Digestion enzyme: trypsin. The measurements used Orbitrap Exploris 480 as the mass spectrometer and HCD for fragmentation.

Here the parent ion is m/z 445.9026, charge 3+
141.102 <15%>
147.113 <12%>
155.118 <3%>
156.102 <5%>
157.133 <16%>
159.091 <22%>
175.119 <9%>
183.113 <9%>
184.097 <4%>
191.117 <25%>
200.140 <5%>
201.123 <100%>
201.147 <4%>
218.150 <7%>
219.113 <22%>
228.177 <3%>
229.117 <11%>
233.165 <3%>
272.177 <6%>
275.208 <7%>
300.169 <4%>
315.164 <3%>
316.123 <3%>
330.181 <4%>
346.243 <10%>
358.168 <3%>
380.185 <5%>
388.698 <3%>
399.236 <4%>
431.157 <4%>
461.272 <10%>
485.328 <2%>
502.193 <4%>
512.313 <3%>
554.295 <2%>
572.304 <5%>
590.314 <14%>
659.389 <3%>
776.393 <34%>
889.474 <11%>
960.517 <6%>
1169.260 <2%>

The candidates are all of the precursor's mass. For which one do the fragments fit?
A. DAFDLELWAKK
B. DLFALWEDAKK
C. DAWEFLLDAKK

(B)
Ion matches (b and y): 3 for A, 11 for B and 5 for C.

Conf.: 0.99
Peak annotations:
a_2 201.123
y_6 776.393
int FA-CO 191.117
immonium W 159.091
int FA 219.113
y_5 590.314
y_1 147.113
y_7 889.474
b_2 229.117
y_3 346.243
y_4 461.272
y_2 275.208
y_8 960.517
int LW-CO 272.177
y_6-NH3++ 380.185
y_5-H2O 572.304
int AK 200.140
int WED 431.157
int WEDA 502.193
int LW 300.169
int DAK 315.164
y_6++ 388.698
y_9++ 554.295